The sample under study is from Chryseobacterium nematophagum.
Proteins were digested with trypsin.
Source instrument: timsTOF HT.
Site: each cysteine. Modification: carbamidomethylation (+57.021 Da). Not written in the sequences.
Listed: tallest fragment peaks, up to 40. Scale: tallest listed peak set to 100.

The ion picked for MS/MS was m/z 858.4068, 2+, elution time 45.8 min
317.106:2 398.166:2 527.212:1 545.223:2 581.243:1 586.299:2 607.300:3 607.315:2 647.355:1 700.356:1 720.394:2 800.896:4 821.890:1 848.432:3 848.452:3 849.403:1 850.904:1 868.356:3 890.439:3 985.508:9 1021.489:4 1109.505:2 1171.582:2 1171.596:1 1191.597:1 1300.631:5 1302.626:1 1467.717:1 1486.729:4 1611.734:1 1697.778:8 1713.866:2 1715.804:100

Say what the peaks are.
607.30: y5
720.39: y6 +I
848.45: y7 +Q
985.51: y8 +H
1171.58: y9 +W
586.30: y9(2+)
1300.63: y10 +E
700.36: y11(2+) +V
1486.73: y12 +S
800.90: y13(2+) +N
317.11: b3 +DNS
545.22: b5 +VE
868.36: b7 +WH
1109.51: b9 +QI
398.17: b4-H2O
527.21: b5-H2O
849.40: precursor-H2O(2+)
1715.80: precursor

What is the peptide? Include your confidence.
DNSVEWHQIMMAVR - 0.99

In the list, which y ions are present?
y5, y6, y7, y8, y9, y10, y11, y12 and y13.

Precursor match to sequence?
Using the theoretical m/z of 858.4032, one obtains an error of +4.1 ppm.

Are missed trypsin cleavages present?
No missed sites.